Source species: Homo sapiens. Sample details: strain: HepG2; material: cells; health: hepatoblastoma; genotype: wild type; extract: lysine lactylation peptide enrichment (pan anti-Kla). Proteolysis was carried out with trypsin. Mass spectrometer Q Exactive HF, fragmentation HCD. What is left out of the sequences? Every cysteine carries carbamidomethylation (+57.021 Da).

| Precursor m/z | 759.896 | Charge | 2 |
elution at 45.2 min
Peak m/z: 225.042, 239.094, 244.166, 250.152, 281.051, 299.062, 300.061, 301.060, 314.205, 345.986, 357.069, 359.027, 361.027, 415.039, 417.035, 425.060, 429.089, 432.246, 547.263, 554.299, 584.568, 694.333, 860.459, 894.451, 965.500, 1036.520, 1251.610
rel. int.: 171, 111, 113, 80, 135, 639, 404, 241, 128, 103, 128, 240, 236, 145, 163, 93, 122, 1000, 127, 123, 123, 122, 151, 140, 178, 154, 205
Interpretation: APVSQAAK(+72.02)FDPSTK
Probability: 90%
Other contenders: -
Mods: lactylation on K8; Chemical formula: C67H107N17O23; Monoisotopic mass: 1517.7726 Da; Matched intensity: 38%; Source protein: Exosome complex component 10 (EXOSC10, Q01780); Protein's organism: Homo sapiens; Precursor neutral mass: 1517.777 Da; Order not fixed by the main ion series: A1-V3, S4-Q5, P11-K14
Explained peaks: 432.25 is y4 | 547.26 is y5 +D | 694.33 is y6 +F | 894.45 is y7 +K(+72.02) | 965.50 is y8 +A | 1036.52 is y9 +A | 1251.61 is y11 +SQ | 554.30 is b6 | 250.15 is b3-H2O